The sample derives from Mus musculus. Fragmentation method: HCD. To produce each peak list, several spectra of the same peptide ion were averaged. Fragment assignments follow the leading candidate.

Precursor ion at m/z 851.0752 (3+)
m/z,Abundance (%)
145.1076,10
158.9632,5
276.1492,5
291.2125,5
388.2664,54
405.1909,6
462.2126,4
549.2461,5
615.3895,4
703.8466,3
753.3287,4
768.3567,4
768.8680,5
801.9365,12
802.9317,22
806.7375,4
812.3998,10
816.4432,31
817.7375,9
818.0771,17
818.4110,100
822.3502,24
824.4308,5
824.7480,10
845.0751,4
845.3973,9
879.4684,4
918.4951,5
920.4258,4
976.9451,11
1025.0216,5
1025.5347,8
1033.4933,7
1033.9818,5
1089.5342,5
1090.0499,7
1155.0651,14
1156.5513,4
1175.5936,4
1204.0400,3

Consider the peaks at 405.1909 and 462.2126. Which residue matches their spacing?
Delta = 57.0217; match: glycine (G) (residue mass 57.0215).

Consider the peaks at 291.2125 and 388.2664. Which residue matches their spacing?
The difference is 97.0539, which corresponds to proline (P), residue mass 97.0528.

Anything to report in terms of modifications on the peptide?
Yes. The peptide carries the following: an iTRAQ 4-plex tag on the N-terminus, phosphorylation on S7, an iTRAQ 4-plex tag on K10 and an iTRAQ 4-plex tag on K19.

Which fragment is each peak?
- 291.2125: y_1
- 388.2664: y_2
- 615.3895: y_4
- 918.4951: y_7
- 1175.5936: y_9
- 816.4432: y_12++
- 276.1492: b_1
- 405.1909: b_2
- 462.2126: b_3
- 549.2461: b_4
- 753.3287: b_6
- 879.4684: y_14-H3PO4++
- 1025.0216: y_17-H3PO4++
- 1089.5342: y_18-H3PO4++
- 822.3502: b_7-H3PO4
- 703.8466: b_11-H3PO4++
- 768.3567: b_12-H3PO4++
- 976.9451: b_16-H3PO4++
- 1033.4933: b_17-H3PO4++
- 818.4110: precursor-H3PO4+++
- 845.0751: precursor-H2O+++
- 845.3973: precursor-NH3+++
- 145.1076: tag ion
- 768.8680: b_12-H3PO4++ 13C
- 1025.5347: y_17-H3PO4++ 13C
- 1033.9818: b_17-H3PO4++ 13C
- 1090.0499: y_18-H3PO4++ 13C

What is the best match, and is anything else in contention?
(+144.10)-MEGSFGS(+79.97)PSK(+144.10)QESSENLPK(+144.10), probability 0.99

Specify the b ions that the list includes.
b1, b2, b3, b4 and b6.

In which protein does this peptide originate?
Activating transcription factor 7-interacting protein 1 (Atf7ip, Q7TT18), residues 508 to 526.